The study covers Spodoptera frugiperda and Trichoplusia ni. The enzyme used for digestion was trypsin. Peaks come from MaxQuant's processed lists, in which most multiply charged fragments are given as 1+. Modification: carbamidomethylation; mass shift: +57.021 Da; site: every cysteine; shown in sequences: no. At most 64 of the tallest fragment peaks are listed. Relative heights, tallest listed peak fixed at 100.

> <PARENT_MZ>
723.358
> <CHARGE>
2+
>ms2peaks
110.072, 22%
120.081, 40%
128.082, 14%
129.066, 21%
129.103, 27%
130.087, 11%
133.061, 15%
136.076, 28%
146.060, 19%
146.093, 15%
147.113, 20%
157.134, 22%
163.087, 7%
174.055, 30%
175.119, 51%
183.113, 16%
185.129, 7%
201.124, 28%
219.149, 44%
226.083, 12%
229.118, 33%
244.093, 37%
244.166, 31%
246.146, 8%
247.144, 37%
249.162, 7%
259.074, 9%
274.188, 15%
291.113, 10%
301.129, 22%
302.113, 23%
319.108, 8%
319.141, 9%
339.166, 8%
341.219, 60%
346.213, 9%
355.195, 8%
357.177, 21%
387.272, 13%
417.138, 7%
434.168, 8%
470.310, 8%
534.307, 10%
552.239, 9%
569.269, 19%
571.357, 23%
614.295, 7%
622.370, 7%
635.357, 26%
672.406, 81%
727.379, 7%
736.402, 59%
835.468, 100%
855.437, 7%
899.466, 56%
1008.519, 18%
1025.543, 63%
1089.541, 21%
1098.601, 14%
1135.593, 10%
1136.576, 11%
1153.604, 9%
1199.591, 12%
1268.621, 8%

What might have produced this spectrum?
LDQW[Trp->Kynurenin]YTTM[Oxidation]LVR (90%)

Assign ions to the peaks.
y7-CH4SO (835.468); y6-CH4SO (672.406); y8-CH4SO (1025.543); y6 (736.402); y7 (899.466); y1 (175.119); b2 (229.118); imm(Y) (136.076); a2 (201.124); y5 (635.357); y5-CH4SO (571.357); b3 (357.177); y8 (1089.541); y2 (274.188); y3 (387.272); y9-H2O (1199.591); y4 (534.307); y9-CH4SO (1153.604); y4-CH4SO (470.310); b3-H2O (339.166); y10-CH4SO (1268.621); int. DQW[Trp->Kynurenin] (434.168)

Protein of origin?
Alpha-soluble NSF attachment protein (LOC118277927, A0A2H1VB03, Spodoptera frugiperda), residues 270 to 280; it is shared, with other genes numbering 1.